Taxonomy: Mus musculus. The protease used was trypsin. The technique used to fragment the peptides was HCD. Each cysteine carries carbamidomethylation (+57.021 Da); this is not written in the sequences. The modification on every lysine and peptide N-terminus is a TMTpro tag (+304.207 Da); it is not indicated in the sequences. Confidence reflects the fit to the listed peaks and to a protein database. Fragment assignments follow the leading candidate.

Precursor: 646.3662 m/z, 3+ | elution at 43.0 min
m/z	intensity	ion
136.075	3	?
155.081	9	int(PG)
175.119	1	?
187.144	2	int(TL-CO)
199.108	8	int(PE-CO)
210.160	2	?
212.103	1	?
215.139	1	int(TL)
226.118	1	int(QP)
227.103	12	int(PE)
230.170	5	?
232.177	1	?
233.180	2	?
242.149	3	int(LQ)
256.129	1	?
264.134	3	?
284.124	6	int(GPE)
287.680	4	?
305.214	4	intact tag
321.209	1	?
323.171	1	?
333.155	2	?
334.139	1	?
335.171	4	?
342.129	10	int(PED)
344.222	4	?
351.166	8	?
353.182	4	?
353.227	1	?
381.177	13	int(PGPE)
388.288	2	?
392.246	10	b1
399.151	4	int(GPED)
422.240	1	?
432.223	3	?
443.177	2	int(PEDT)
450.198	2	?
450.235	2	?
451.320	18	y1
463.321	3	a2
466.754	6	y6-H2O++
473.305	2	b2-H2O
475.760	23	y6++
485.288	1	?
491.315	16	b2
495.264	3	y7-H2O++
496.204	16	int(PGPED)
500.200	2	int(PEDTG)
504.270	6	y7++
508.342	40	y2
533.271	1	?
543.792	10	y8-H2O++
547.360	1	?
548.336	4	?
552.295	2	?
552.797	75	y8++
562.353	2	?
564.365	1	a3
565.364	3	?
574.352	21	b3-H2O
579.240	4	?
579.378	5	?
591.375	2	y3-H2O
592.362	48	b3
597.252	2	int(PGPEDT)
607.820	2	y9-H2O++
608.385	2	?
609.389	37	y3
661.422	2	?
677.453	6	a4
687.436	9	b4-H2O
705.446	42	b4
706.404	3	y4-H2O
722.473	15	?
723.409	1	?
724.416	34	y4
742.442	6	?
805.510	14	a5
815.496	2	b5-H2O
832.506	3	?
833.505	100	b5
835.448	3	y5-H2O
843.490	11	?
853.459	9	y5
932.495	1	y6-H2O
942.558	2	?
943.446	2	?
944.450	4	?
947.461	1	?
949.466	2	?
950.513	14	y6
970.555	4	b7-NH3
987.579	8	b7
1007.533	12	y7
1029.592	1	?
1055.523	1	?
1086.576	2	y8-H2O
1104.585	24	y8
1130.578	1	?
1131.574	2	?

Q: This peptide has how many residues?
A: Its length is 13 residues.

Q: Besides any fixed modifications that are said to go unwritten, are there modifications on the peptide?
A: No, there is none to report.

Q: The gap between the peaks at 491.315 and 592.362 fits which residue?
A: Difference 101.047, in line with threonine (T) (residue mass 101.048).

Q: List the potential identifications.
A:
* SVTLQPGPEDTGK | 0.99

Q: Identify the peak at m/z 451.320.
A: m/z 451.320 corresponds to y1, i.e. the last residue (K), charge 1+.

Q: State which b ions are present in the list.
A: b1, b2, b3, b4, b5 and b7.

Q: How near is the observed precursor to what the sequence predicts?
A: The computed m/z is 646.3660; the error is therefore +0.3 ppm.